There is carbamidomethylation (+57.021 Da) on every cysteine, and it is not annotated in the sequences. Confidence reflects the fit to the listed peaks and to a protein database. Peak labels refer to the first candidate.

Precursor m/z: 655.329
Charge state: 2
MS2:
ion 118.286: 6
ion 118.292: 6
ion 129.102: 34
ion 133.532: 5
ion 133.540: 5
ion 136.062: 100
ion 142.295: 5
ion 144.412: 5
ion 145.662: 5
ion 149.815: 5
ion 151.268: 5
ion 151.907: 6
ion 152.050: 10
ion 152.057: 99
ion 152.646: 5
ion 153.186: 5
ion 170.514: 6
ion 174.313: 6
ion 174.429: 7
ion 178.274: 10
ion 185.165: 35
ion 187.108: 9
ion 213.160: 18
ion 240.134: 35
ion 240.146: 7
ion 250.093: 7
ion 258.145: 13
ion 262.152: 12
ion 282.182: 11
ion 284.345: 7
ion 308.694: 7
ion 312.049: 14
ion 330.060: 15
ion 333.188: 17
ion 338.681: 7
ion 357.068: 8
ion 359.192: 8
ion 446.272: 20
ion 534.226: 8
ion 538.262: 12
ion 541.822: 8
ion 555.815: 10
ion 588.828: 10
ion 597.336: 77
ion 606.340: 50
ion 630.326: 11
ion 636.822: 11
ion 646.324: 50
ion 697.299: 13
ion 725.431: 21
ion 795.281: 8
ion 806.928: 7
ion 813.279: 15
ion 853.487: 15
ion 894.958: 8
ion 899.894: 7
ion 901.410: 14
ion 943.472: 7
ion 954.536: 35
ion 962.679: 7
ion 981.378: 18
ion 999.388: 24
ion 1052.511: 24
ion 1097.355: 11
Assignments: b2-H2O at 240.134 | b2 at 258.145 | y2 at 262.152 | y3 at 333.188 | b3 at 359.192 | y4 at 446.272 | y10-H3PO4++ at 541.822 | precursor-H3PO4++ at 606.340 | precursor-H2O++ at 646.324 | y7-H3PO4 at 725.431 | y8-H3PO4 at 853.487 | y9-H3PO4 at 954.536 | y9 at 1052.511
Suggested sequence: EKTQS[Phospho]PILASR
P(correct): 99%
Calculated monoisotopic mass: 1308.6439 Da | Intensity explained: 29% | Backbone bonds with an ion: 5 of 10 | Precursor neutral mass: 1308.643 Da

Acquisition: Species listed for the study: Saccharomyces cerevisiae and Homo sapiens. Sample conditions: extract: phosphopeptides (Fe(III)-IMAC enrichment). MS/MS acquired on Orbitrap Fusion Lumos.